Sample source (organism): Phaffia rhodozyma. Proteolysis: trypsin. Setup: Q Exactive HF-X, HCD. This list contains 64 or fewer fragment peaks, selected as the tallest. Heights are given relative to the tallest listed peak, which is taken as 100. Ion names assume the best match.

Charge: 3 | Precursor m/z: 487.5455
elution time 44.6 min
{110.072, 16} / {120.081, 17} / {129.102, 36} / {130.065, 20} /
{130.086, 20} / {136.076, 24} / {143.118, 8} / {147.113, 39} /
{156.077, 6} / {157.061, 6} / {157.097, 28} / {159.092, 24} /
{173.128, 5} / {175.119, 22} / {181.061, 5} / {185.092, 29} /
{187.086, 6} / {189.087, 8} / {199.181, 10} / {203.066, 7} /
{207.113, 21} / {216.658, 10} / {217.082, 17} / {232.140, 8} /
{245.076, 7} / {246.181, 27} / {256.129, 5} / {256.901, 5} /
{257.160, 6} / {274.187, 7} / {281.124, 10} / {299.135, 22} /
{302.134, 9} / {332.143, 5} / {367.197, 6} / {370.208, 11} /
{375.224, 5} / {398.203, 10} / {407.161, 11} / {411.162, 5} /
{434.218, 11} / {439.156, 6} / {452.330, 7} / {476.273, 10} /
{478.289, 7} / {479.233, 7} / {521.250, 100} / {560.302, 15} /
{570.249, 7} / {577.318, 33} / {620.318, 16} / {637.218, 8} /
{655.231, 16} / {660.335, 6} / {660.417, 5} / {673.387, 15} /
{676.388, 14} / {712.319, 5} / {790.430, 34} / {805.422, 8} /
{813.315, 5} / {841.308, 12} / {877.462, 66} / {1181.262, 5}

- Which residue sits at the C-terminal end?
  It is arginine (R).

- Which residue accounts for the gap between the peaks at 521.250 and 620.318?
  The step is 99.068; valine (V) has residue mass 99.068 and matches it.

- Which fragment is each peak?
  175.119 y1+ +R | 274.187 y2+ +V | 434.218 y3+ +C[+57.0215] | 521.250 y4+ +S | 620.318 y5+ +V | 245.076 b2+ +DE | 439.156 b4+ +GH | 655.231 b6+ +SE | 841.308 b7+ +W | 257.160 y2-NH3+ | 637.218 b6-H2O+ | 217.082 a2+ | 411.162 a4+ | 813.315 a7+ | 110.072 Imm-H | 159.092 Imm-W

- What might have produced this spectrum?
  DEGHSEWVSC[+57.0215]VR [99%]

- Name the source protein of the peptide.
  G protein beta subunit-like protein (A0A0F7SLI5), residues 173 to 184.

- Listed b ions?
  b2, b4, b6 and b7.

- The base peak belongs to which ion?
  You are looking at y4+ at m/z 521.250, which corresponds to the last 4 residues (SCVR), charge 1+.

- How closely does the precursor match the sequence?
  -0.2 ppm, based on a calculated m/z of 487.5456.